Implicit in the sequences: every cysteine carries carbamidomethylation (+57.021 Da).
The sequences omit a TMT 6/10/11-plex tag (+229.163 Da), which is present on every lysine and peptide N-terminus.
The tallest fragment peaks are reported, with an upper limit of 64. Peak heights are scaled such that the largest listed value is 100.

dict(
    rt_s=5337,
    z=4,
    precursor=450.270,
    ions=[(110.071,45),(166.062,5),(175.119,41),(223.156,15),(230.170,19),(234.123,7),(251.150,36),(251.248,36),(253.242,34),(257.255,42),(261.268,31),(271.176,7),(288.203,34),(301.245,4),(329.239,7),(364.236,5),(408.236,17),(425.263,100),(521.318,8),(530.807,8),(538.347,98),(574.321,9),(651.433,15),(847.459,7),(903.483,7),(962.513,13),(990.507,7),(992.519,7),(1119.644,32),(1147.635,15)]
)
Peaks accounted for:
110.071,imm. H
175.119,y1
223.156,int. LH-CO
230.170,tag ion
251.150,int. LH
271.176,y2-NH3
288.203,y2
301.245,a1
329.239,b1
364.236,int. ILH
408.236,y3-NH3
425.263,y3
521.318,y4-NH3
530.807,b6++
538.347,y4
574.321,b7++
651.433,y5
1119.644,a7
1147.635,b7
Interpretation: VKSDDGSILHLR (very high, 99%)
Modifications: only the fixed ones; Elemental formula: C73[13C]8H138N20[15N]2O23; Backbone bonds with an ion: 7 of 11; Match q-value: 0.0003; From protein: Cystatin-A/B (MGAL_10B028728, A0A8B6BUQ4); Location: 62-73; Organism: Mytilus galloprovincialis; Neutral mass: 1797.051 Da; Residues the ladder does not order: K2-G6

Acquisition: Source organism: Mytilus galloprovincialis. Recorded for this sample: run type: fraction series; material: gills; mixed conditions: control, solvent control (acetone) and TDCPP 10 µg/L at 7 and 28 days; extract: high pH reversed-phase peptide fraction; fraction: fraction 5. The digest was prepared with trypsin. Acquired on LTQ Orbitrap Elite.